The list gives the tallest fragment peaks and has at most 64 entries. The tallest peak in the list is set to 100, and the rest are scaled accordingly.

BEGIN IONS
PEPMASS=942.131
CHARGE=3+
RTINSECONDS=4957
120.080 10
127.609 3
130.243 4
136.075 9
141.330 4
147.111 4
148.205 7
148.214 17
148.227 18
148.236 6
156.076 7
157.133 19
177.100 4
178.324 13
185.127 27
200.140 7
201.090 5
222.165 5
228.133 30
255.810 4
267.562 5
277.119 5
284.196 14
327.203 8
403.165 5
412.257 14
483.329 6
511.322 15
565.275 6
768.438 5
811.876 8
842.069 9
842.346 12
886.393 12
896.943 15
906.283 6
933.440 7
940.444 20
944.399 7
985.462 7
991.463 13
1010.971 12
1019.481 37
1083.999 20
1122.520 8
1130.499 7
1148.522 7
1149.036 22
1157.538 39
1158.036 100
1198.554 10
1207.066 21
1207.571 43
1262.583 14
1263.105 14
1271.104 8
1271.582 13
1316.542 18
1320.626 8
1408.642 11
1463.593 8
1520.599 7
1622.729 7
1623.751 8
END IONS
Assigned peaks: 147.111 y1 +K; 886.393 y8; 985.462 y9 +V; 1122.520 y10 +H; 1408.642 y13 +NAT; 1622.729 y15 +DV; 811.876 y15^2; 940.444 y18^2 +SGI; 1019.481 y20^2 +GT; 1083.999 y21^2 +E; 1157.538 y22^2 +F; 1207.066 y23^2 +V; 1271.104 y24^2 +Q; 1320.626 y25^2 +V; 185.127 b2 +AI; 284.196 b3 +V; 412.257 b4 +Q; 511.322 b5 +V; 1010.971 y20-NH3^2; 1148.522 y22-H2O^2; 1149.036 y22-NH3^2; 1198.554 y23-NH3^2; 1262.583 y24-NH3^2; 157.133 a2; 483.329 a5; 200.140 int VQ-CO; 228.133 int VQ; 277.119 int FE; 327.203 int VQV; 120.080 immonium F; 1158.036 y22^2 M+1; 1207.571 y23^2 M+1
Proposed sequence: AIVQVFEGTSGIDVNATHVEFTGSSMK
Confidence in the match: 0.99
Calculated mass: 2823.3749 Da
Backbone bonds with an ion: 13 of 26
Residues the ladder does not order: A1-I2, G8-T9, S10-I12, D13-V14, N15-T17, E20-M26

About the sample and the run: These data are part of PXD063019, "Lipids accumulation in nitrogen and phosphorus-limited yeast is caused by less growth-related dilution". Species listed for the study: Yarrowia lipolytica and Rhodotorula toruloides. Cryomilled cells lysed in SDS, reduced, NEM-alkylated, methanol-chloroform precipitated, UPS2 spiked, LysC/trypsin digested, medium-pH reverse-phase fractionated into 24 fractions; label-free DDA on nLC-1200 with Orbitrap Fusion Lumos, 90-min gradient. Sample conditions: strain: IFO0880; material: cells; method: label-free data-dependent acquisition, Orbitrap Fusion Lumos. Digestion was done with trypsin. Fragmented using HCD.